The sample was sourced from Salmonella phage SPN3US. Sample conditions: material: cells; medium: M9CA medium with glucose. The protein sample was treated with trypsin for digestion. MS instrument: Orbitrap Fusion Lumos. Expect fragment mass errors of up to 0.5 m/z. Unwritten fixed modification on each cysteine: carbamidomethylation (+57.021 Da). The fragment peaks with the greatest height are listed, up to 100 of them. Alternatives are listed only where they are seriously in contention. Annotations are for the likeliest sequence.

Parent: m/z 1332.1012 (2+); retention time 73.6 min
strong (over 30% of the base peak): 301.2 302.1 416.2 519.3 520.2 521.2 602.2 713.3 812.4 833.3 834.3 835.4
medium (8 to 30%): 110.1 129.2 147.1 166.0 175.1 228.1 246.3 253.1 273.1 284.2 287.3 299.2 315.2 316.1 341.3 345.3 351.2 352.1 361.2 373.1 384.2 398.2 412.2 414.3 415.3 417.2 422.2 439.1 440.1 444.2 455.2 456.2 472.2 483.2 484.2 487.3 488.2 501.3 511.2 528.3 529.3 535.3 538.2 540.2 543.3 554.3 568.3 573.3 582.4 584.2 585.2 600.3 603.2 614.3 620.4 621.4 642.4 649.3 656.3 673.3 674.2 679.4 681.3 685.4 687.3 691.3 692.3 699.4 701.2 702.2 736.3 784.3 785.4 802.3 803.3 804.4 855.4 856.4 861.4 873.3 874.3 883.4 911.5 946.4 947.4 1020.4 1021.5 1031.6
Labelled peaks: 147.1: y1, 351.2: y3, 422.2: y4, 519.3: y5, 679.4: y6, 736.3: y7, 833.3: y8, 946.4: y9, 301.2: b2, 416.2: b3, 487.3: b4, 602.2: b5, 701.2: b6, 802.3: b7, 873.3: b8, 1020.4: b9, 501.3: y5-H2O, 398.2: b3-H2O, 584.2: b5-H2O, 784.3: b7-H2O, 855.4: b8-H2O, 273.1: a2, 673.3: a6, 110.1: imm H, 417.2: b3 13C, 603.2: b5 13C, 702.2: b6 13C, 1021.5: b9 13C
Possible sequences:
1. YHDADVTAFGYEYGQLPGCPAGFK (confident, 99%)
Chemical formula: C122H167N29O37S | Precursor error: +3.0 ppm | Intensity explained: 38% | Bonds covered: 16 of 23 | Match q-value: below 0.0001 | Stretches of unproven order: Y1-H2, G10-Q15, G22-F23